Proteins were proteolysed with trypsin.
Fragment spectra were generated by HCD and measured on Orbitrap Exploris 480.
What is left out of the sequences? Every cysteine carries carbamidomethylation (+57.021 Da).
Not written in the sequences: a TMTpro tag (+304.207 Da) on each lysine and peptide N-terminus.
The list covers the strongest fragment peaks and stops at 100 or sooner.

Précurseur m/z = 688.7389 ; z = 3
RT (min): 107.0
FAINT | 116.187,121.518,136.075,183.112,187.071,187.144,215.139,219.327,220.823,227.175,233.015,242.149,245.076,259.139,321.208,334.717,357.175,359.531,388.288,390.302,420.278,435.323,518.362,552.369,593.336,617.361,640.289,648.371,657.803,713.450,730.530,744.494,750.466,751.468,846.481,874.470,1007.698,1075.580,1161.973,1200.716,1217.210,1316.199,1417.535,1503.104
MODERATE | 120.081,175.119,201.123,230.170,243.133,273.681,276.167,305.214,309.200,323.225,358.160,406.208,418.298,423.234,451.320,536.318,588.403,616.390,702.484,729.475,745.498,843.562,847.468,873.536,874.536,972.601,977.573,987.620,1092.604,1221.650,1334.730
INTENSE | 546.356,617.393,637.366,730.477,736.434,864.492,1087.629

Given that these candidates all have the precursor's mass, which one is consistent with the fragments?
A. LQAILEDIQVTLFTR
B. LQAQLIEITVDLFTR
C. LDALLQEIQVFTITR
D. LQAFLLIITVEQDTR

A. Tally of matched b and y ions: 19 for A, 7 for B, 9 for C and 5 for D.

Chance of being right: 99%
Annotated peaks:
  617.39 b3
  730.48 b4
  864.49 y7
  736.43 y6
  637.37 y5
  1087.63 b7
  546.36 b2
  418.30 b1
  1092.60 y9
  305.21 cleaved tag
  536.32 y4
  120.08 immonium F
  977.57 y8
  175.12 y1
  358.16 int. LED
  1221.65 y10
  847.47 y7-NH3
  843.56 b5
  201.12 int. VT
  1334.73 y11
  423.23 y3
  972.60 b6
  702.48 a4
  406.21 y3-NH3
  243.13 int. LE
  276.17 y2
  1200.72 b8
  227.18 int. IL
  187.14 int. TL-CO
  215.14 int. TL
  259.14 y2-NH3
  242.15 int. IQ
  183.11 int. VT-H2O
  518.36 a2
  390.30 a1
  245.08 int. ED
  713.45 b4-NH3
  1075.58 y9-NH3
  846.48 y7-H2O
  357.18 int. DIQ